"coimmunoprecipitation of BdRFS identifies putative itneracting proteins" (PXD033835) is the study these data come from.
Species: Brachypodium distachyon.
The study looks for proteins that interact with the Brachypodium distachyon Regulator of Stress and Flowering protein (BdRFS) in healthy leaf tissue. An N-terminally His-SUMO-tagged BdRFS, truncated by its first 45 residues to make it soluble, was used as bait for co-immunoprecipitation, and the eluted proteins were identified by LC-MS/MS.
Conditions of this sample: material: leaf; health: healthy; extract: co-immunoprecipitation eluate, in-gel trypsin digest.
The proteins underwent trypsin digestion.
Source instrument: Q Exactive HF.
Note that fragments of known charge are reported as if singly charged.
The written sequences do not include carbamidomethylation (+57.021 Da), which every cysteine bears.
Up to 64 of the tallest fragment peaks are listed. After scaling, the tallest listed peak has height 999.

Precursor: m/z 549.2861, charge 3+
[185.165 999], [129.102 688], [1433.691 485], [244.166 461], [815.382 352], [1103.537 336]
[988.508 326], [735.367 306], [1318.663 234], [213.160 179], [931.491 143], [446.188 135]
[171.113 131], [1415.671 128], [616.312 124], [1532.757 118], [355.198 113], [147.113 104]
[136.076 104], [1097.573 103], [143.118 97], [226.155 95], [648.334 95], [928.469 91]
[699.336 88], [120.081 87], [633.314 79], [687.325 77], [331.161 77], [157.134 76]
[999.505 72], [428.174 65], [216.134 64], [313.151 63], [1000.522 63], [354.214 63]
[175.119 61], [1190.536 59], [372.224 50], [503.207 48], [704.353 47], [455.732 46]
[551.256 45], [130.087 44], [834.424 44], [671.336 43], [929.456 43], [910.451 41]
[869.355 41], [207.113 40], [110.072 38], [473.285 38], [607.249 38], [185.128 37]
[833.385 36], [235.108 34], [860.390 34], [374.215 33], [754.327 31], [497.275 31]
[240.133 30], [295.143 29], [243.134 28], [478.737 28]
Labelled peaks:
| m/z | ion |
|---|---|
| 185.165 | a2+ |
| 129.102 | y1-H2O+ |
| 1433.691 | y13+ |
| 244.166 | y2+ |
| 1103.537 | y10+ |
| 988.508 | y9+ |
| 735.367 | y6+ |
| 1318.663 | y12+ |
| 213.160 | b2+ |
| 931.491 | y8+ |
| 446.188 | internal N[+0.9840]SKD |
| 1415.671 | y13-H2O+ |
| 1532.757 | y14+ |
| 355.198 | y3-NH3+ |
| 147.113 | y1+ |
| 226.155 | y2-H2O+ |
| 648.334 | y5+ |
| 120.081 | imm F |
| 331.161 | internal N[+0.9840]SK |
| 216.134 | internal SK |
| 313.151 | internal N[+0.9840]SK-H2O |
| 354.214 | y3-H2O+ |
| 372.224 | y3+ |
| 130.087 | y1-NH3+ |
| 207.113 | internal SF-CO |
| 235.108 | internal SF |
Proposed sequence: LVN[+0.9840]SKDGPVSFEQPK
Match confidence: 98%
Theoretical neutral mass: 1644.8359 Da
Error: +0.3 ppm
Explained intensity: 69%
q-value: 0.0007
Protein: Ribulose bisphosphate carboxylase/oxygenase activase, chloroplastic (LOC100836073, I1IJ15)
Organism: Brachypodium distachyon
Precursor neutral mass: 1644.836 Da
Order not fixed by the main ion series: S4-K5, P8-V9, F11-E12